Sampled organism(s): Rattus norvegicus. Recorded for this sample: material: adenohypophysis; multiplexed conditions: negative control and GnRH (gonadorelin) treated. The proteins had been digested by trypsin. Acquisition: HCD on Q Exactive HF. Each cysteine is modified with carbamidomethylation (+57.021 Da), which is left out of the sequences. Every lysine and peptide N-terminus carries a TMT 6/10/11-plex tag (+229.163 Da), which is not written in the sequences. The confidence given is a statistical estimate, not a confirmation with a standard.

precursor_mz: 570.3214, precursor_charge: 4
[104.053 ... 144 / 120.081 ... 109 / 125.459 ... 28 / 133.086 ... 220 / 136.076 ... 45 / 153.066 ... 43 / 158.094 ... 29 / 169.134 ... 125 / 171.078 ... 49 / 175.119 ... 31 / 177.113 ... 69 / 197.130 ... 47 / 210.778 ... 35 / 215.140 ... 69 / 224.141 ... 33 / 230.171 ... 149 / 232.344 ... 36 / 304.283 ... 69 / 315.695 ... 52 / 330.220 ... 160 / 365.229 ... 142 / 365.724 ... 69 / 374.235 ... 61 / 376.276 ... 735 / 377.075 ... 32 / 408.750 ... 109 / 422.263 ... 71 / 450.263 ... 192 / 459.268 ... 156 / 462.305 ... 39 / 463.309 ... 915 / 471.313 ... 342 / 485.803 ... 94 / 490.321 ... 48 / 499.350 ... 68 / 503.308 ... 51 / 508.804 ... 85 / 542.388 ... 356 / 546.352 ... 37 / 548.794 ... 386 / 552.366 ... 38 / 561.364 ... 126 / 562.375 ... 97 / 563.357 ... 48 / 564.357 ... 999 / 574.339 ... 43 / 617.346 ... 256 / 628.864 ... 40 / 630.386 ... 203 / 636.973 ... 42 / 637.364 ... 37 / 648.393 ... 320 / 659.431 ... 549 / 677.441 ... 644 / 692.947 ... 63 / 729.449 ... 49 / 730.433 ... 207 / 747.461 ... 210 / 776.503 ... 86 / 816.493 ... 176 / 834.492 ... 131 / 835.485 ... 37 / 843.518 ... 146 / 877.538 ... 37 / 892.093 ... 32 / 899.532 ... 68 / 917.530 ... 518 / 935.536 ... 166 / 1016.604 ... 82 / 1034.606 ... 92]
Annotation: 376.28 [y1 +K] | 463.31 [y2 +S] | 562.38 [y3 +V] | 659.43 [y4 +P] | 330.22 [y4++] | 503.31 [b3 +SSV] | 617.35 [b4 +N] | 730.43 [b5 +L] | 843.52 [b6 +L] | 104.05 [immonium M] | 230.17 [intact tag]
Ranked matches:
* SSVNLLMANLESMPVSK (confident, 99%)
PTMs: only the fixed ones
Calculated monoisotopic mass: 2277.2478 Da
Explained intensity: 31%
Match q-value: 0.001
Source protein: Calcium-dependent secretion activator 1 (Cadps, Q62717)
Residues the ladder does not order: S1-V3, M7-M13
Likely interfering peptide: FLASVSTVLTSK (3+, m/z 571.02): 490.32 [b2] | 561.36 [b3] | 564.36 [y3] | 648.39 [b4] | 677.44 [y4] | 747.46 [b5] | 834.49 [b6] | 1034.61 [b8]